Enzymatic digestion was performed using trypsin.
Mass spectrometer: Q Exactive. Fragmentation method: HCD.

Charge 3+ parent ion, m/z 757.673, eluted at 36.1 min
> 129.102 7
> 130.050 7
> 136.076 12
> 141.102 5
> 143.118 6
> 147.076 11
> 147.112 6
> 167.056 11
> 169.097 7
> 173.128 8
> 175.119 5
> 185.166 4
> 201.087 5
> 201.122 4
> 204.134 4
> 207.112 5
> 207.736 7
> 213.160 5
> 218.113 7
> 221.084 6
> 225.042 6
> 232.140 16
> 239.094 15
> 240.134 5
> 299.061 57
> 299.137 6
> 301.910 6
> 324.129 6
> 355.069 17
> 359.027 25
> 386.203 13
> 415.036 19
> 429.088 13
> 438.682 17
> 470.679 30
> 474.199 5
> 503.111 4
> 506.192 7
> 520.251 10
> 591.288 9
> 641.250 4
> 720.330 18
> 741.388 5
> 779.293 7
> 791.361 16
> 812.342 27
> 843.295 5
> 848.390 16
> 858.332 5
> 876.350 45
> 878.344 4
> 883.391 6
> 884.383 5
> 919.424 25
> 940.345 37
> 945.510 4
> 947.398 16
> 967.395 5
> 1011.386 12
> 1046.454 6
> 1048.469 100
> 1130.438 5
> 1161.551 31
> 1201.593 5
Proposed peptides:
1. [Gln->pyro-Glu]-QALSHAEAGAEIVAPSDM[Oxidation]M[Oxidation]DGR - 0.99
Modifications: cyclisation to pyroglutamate on the N-terminus, oxidation on M18 and oxidation on M19 | Backbone bonds with an ion: 13 of 21 | Measured neutral mass: 2269.997 Da
Peaks accounted for: 1048.469 (b11); 876.350 (y8-CH4SO); 940.345 (y8); 1161.551 (b12); 470.679 (y8++); 919.424 (b10); 720.330 (b7); 438.682 (y8-CH4SO++); 791.361 (b8); 232.140 (y2); 848.390 (b9); 239.094 (y4-NH3++); 1011.386 (y9); 520.251 (b5); 591.288 (b6); 173.128 (int. LS-CO); 169.097 (int. AP); 506.192 (y9++); 779.293 (y7-CH4SO); 1046.454 (y10-CH4SO); 213.160 (int. IV); 843.295 (y7); 201.087 (int. AE); 141.102 (int. AP-CO); 175.119 (y1); 474.199 (y9-CH4SO++); 201.122 (int. LS); 185.166 (int. IV-CO)